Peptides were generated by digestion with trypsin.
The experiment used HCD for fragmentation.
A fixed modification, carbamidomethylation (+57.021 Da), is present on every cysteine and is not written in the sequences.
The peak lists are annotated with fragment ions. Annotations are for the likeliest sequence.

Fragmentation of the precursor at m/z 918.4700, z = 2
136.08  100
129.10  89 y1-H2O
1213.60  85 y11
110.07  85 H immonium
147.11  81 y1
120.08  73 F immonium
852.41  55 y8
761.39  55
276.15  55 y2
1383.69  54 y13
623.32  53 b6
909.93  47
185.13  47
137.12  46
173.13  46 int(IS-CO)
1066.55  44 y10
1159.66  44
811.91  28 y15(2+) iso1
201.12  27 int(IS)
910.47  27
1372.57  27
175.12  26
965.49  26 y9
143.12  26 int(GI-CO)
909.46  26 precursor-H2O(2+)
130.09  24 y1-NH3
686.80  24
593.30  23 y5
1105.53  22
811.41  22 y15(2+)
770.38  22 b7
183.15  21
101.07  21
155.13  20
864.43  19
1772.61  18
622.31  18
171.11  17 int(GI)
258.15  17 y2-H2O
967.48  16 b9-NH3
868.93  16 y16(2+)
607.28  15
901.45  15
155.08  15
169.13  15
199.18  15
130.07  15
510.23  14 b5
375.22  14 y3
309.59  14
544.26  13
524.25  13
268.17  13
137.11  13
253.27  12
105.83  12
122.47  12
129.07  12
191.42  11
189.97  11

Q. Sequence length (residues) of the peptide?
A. The peptide is 17 residues long.

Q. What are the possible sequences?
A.
  VN(+0.98)THGIFTISTASMVEK (confidence 99%)

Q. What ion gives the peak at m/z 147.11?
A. The annotation at m/z 147.11 is y1, which stands for the last residue (K), charge 1+.

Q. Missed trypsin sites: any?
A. Count: 0.